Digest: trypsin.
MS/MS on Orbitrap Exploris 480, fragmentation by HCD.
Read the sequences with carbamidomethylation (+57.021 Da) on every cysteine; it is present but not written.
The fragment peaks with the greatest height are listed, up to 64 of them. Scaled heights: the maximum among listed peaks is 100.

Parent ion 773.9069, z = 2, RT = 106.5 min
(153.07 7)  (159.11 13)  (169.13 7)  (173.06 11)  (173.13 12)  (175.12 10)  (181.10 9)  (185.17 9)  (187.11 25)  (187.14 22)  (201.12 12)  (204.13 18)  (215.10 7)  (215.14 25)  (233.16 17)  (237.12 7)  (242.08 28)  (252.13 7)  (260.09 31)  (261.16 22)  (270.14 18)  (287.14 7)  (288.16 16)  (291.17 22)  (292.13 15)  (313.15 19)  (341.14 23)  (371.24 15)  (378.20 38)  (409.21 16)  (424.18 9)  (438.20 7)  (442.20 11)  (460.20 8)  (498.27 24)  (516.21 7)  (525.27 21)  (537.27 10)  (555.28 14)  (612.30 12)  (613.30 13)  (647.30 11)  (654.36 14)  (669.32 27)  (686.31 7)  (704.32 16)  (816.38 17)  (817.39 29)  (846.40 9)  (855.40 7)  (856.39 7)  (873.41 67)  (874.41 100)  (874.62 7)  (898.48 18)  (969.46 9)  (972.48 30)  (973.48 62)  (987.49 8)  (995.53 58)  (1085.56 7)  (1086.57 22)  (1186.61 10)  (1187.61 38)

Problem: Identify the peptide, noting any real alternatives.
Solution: IFYQPPFPADVPR
Confidence in the match: high

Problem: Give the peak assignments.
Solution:
* 175.12 = y1
* 371.24 = y3
* 654.36 = y6
* 898.48 = y8
* 995.53 = y9
* 498.27 = y9^2
* 261.16 = b2
* 973.48 = b8-NH3
* 233.16 = a2
Apparently also in the isolation window: GDSVTLVGFGSFSSGK (2+), giving b2 173.06, y2 204.13, b3 260.09, y3 291.17, y4 378.20, b5 460.20, y5 525.27, y6 612.30, y7 669.32, y8 816.38, y9 873.41, y10 972.48, y11 1085.56, y12 1186.61